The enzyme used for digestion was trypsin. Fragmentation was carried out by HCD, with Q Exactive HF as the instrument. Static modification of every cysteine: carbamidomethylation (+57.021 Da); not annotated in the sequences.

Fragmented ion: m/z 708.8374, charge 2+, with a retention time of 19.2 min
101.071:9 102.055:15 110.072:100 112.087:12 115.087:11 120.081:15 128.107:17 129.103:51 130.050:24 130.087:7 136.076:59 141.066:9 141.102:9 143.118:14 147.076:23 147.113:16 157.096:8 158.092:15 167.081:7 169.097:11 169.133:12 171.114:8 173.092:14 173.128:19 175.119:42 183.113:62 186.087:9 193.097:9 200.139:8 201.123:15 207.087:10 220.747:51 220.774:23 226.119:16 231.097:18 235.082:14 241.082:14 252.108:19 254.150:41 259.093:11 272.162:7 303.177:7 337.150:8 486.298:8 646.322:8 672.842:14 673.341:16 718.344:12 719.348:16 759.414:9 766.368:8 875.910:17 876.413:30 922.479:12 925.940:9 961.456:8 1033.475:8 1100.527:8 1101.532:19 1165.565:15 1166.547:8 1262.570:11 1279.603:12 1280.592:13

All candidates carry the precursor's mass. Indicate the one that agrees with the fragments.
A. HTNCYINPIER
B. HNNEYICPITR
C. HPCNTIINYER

Best fit: B

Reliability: very high
Peak identities: 102.06 (imm E); 110.07 (imm H); 112.09 (imm R-17); 136.08 (imm Y); 158.09 (y1-17); 175.12 (y1); 235.08 (b2-17); 252.11 (b2); 486.30 (y4); 646.32 (y5); 759.41 (y6); 922.48 (y7); 1165.57 (y9); 1262.57 (y10-17); 1279.60 (y10)